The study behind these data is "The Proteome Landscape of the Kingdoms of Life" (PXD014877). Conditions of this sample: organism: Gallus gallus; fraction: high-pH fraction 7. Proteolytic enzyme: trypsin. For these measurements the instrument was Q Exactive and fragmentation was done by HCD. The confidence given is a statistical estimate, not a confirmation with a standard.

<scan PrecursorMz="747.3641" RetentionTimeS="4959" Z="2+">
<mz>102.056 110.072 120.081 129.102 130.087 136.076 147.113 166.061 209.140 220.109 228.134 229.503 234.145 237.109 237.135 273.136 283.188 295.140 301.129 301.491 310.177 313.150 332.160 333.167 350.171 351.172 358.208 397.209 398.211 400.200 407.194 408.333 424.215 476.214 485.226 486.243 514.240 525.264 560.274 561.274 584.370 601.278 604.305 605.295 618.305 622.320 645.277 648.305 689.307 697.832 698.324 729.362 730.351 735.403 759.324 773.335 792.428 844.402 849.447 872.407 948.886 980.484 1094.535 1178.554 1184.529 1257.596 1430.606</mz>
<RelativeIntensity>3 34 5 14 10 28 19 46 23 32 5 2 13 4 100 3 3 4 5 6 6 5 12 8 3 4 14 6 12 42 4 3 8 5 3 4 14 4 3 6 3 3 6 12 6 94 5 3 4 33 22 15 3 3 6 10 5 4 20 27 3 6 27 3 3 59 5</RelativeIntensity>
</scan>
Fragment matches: [(110.072, "imm. H"), (129.102, "y1-H2O"), (130.087, "y1-NH3"), (136.076, "imm. Y"), (147.113, "y1"), (209.140, "a2"), (228.134, "GGI internal"), (237.135, "b2"), (273.136, "HY-CO internal"), (295.140, "PTN-H2O internal"), (301.129, "HY internal"), (310.177, "y2"), (313.150, "PTN internal"), (400.200, "b3"), (407.194, "y3-NH3"), (424.215, "y3"), (476.214, "PTNY internal"), (485.226, "b9²⁺"), (486.243, "a4"), (514.240, "b4"), (525.264, "y4"), (604.305, "y5-H2O"), (605.295, "y5-NH3"), (622.320, "y5"), (645.277, "b5"), (689.307, "y12-NH3²⁺"), (697.832, "y12²⁺"), (735.403, "y6"), (759.324, "b7"), (792.428, "y7"), (849.447, "y8"), (872.407, "b8"), (980.484, "y9"), (1094.535, "y10"), (1184.529, "b11"), (1257.596, "y11")]
Proposed sequence: VHYNMGGIPTNYK (prob. 99%)
Modifications: none
Elemental formula: C67H100N18O19S
Theoretical neutral mass: 1492.7133 Da
Precursor error: +0.2 ppm
Matched intensity: 71%
Backbone bonds with an ion: 12 of 12